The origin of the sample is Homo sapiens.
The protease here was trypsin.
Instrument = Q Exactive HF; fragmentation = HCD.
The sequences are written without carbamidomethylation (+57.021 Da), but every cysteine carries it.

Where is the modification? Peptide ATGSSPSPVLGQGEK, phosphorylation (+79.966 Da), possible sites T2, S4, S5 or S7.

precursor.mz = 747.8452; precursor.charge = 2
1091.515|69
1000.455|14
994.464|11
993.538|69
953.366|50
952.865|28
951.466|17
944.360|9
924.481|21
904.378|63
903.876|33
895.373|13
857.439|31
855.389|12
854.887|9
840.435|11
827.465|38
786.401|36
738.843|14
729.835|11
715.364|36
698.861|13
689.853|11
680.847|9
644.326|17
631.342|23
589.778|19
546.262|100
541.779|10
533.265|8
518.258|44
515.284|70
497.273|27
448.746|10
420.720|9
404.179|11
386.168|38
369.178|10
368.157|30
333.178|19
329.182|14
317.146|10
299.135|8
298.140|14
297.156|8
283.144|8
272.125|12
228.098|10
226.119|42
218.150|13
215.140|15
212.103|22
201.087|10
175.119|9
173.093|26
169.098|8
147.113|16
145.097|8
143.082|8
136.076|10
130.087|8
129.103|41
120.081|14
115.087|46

The fragment evidence, b5+ at 404.179, y10++ at 546.262 and y10+ at 1091.515, agrees with S7 but not with S5. The fragment evidence, y10++ at 546.262, y11++ at 589.778 and y10+ at 1091.515, agrees with S7 but not with S4. S7 fits b2+ at 173.093, y10++ at 546.262 and y10+ at 1091.515; the alternative, T2, fails to. The modified site is S7, giving ATGSSPS[Phospho]PVLGQGEK.

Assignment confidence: 99%
Marked peaks: 129.103 = y1-H2O+, 130.087 = y1-NH3+, 145.097 = a2+, 147.113 = y1+, 173.093 = b2+, 212.103 = b3-H2O+, 272.125 = int(SSP), 299.135 = b4-H2O+, 317.146 = b4+, 333.178 = y3+, 386.168 = b5-H2O+, 404.179 = b5+, 448.746 = y9-H3PO4++, 497.273 = y10-H3PO4++, 518.258 = y5+, 546.262 = y10++, 589.778 = y11++, 631.342 = y6+, 698.861 = prec-H3PO4++, 738.843 = prec-H2O++, 827.465 = y8+, 993.538 = y10-H3PO4+, 994.464 = y9+, 1091.515 = y10+